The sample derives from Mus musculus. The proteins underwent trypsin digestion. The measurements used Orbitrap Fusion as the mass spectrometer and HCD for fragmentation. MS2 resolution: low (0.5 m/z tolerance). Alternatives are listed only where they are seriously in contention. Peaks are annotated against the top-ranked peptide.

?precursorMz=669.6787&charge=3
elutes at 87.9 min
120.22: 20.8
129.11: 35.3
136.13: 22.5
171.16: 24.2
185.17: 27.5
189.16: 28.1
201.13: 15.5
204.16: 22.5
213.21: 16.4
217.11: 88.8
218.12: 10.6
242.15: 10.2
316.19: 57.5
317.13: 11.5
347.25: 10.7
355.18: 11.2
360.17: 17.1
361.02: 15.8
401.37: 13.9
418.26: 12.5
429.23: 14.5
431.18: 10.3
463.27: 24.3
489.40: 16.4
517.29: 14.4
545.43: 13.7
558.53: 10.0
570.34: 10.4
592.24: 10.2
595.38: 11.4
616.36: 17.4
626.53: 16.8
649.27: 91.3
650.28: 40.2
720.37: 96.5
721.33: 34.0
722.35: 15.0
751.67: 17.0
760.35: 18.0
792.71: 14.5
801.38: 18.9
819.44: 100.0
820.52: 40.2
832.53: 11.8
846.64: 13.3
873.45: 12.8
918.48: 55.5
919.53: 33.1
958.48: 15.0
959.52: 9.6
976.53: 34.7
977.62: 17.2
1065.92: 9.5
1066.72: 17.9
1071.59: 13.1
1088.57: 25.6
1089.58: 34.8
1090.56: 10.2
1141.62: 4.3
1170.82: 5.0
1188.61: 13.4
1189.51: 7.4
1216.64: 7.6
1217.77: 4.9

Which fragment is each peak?
* 204.16 = y2 +GK
* 360.17 = y4 +GV
* 463.27 = y5 +C
* 592.24 = y6 +E
* 649.27 = y7 +G
* 720.37 = y8 +A
* 819.44 = y9 +V
* 918.48 = y10 +V
* 1088.57 = y12 +GL
* 1216.64 = y13 +Q
* 846.64 = y18(2+)
* 217.11 = b2 +SE
* 316.19 = b3 +V
* 429.23 = b4 +L
* 976.53 = b10
* 1089.58 = b11 +L
* 1188.61 = b12 +V
* 129.11 = y1-H2O
* 801.38 = y9-H2O
* 958.48 = b10-H2O
* 1170.82 = b12-H2O
* 189.16 = a2
* 616.36 = a7
* 1071.59 = b11-H2O or y12-NH3
* 120.22 = imm(F)
* 650.28 = y7 iso1
* 721.33 = y8 iso1
* 820.52 = y9 iso1
* 959.52 = b10-H2O iso1
* 977.62 = b10 iso1
* 1090.56 = b11 iso1
* 1189.51 = b12 iso1
* 1217.77 = y13 iso1

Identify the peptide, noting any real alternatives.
{"SEVLGSAFQGLVVAGECGVGK": "very high, 99%"}

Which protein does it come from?
LINE-1 type transposase domain-containing protein 1 (L1td1, G3UYN0), residues 436 to 456.

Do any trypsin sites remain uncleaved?
No missed cleavages.